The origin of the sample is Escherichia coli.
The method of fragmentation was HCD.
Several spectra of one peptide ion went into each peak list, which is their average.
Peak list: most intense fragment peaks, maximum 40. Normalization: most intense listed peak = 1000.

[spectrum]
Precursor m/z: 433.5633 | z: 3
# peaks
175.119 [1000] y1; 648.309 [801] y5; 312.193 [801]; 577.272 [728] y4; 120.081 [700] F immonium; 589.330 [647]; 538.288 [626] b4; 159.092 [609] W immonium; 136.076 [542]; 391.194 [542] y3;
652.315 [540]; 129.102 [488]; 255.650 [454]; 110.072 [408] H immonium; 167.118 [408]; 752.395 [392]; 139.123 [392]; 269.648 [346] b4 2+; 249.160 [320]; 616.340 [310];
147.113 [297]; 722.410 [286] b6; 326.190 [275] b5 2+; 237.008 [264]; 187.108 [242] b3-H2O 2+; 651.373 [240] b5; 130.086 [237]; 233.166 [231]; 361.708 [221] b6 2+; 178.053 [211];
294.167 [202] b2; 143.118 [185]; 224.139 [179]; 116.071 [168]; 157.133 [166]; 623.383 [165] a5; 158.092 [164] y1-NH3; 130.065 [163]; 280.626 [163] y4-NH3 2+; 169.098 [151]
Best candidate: HRPFIAWTDR
Posterior probability: 0.99
Alternatives: nothing close
Monoisotopic mass: 1297.6680 Da; Protein match: Deoxyribodipyrimidine photo-lyase (phrB, P00914); Order taken from the database: H1-R2, P3-F4, T8-D9